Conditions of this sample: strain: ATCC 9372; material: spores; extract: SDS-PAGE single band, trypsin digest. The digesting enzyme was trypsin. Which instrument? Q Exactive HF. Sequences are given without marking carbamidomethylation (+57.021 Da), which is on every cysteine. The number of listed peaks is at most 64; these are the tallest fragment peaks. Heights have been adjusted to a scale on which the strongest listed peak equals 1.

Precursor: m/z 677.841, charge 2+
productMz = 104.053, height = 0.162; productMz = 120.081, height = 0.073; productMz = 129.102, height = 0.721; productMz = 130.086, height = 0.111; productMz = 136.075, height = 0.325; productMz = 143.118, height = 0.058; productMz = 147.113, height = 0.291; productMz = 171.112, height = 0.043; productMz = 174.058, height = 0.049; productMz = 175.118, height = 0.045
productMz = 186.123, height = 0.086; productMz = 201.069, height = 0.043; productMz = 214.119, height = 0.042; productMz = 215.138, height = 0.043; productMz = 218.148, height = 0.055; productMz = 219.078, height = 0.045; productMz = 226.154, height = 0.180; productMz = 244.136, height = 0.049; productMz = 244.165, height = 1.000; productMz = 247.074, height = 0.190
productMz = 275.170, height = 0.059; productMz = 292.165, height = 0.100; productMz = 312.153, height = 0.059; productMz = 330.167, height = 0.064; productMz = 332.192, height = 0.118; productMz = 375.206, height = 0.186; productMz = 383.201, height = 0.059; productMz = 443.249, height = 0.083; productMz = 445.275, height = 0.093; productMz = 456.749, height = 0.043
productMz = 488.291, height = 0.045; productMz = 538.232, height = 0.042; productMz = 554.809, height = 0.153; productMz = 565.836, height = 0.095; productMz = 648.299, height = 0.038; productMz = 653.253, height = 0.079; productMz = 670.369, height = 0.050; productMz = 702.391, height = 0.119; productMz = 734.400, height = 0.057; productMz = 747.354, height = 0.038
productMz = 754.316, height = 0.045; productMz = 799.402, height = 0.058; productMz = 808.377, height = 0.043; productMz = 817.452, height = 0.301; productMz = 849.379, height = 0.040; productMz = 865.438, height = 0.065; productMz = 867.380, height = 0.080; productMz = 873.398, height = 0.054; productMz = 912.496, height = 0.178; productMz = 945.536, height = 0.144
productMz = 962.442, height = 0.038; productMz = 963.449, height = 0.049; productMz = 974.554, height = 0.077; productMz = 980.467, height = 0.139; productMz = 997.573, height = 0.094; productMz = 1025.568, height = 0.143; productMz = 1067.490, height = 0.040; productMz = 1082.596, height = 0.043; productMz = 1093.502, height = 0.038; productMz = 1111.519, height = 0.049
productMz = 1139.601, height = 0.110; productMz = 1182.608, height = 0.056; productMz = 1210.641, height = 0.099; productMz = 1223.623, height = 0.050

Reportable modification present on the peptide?
The answer is no.

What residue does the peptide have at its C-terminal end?
Lysine (K).

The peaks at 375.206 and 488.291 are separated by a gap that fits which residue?
The spacing of 113.085 matches leucine or isoleucine (L/I), whose residue mass is 113.084.

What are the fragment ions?
| m/z | ion |
|---|---|
| 147.113 | y1 |
| 244.165 | y2 |
| 375.206 | y3 |
| 488.291 | y4 |
| 817.452 | y7 |
| 945.536 | y8 |
| 554.809 | y9^2 |
| 1223.623 | y10 |
| 247.074 | b2 |
| 538.232 | b4 |
| 653.253 | b5 |
| 754.316 | b6 |
| 867.380 | b7 |
| 980.467 | b8 |
| 1111.519 | b9 |
| 129.102 | y1-18 |
| 130.086 | y1-17 |
| 226.154 | y2-18 |
| 849.379 | b7-18 |
| 963.449 | b8-17 |
| 1093.502 | b9-18 |
| 219.078 | a2 |
| 215.138 | internal TL |
| 292.165 | internal YK |
| 312.153 | internal DTL-18 |
| 330.167 | internal DTL |
| 443.249 | internal DTLL |
| 104.053 | imm(M) |
| 136.075 | imm(Y) |

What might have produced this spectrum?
{"MDYKDTLLMPK": "confident"}

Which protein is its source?
Isoleucine--tRNA ligase (ileS, A0ABM5LW45), residues 1 to 11.

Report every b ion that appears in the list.
b2, b4, b5, b6, b7, b8 and b9.

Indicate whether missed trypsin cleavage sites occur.
1, namely after K4.

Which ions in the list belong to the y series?
y1, y2, y3, y4, y7, y8, y9 and y10.